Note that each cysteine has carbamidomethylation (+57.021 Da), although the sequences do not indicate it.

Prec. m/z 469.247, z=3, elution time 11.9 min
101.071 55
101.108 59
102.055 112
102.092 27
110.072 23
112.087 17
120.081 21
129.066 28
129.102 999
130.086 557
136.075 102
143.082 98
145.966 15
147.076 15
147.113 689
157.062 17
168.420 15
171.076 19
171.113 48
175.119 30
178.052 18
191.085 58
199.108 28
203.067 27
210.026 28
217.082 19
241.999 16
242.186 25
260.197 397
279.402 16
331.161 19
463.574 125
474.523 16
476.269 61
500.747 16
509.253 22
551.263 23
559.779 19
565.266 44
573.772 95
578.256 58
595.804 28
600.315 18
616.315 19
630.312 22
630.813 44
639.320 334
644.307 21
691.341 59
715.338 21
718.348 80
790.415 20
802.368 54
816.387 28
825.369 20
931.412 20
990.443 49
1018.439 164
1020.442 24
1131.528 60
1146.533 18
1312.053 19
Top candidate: KQCKALCQELK
Assignment confidence: very likely, 95%
Close rivals: -
PTMs: only the fixed ones; Elemental formula: C58H104N18O18S2; Matched intensity: 71%; Cleavages seen: 5 of 10; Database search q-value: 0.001; Source protein: Disks large homolog 5 (DLG5, Q8TDM6); Taxon: Homo sapiens; Neutral mass: 1404.719 Da
Fragment matches: 101.071 [imm(Q)] | 101.108 [a1] | 102.055 [imm(E)] | 120.081 [b2-H2O 2+] | 129.102 [y1-H2O] | 130.086 [y1-NH3] | 147.113 [y1] | 242.186 [y2-H2O] | 260.197 [y2] | 463.574 [precursor-NH3 3+] | 500.747 [b8-NH3 2+] | 509.253 [b8 2+] | 565.266 [b9-NH3 2+] | 573.772 [b9 2+] | 616.315 [b5] | 630.312 [b10 2+] | 630.813 [y10-NH3 2+] | 639.320 [y10 2+] | 790.415 [y6] | 1146.533 [b9]

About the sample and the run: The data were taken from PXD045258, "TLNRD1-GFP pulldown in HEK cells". In terms of species, the sample is from Homo sapiens. Sample details: strain: HEK293T; material: cell lysate; genotype: transient expression of GFP; treatment: GFP bait (control); medium: DMEM with 10% fetal bovine serum; extract: GFP-Trap pulldown. The proteins underwent trypsin digestion. Fragmentation was carried out by HCD, with Orbitrap Fusion Lumos as the instrument.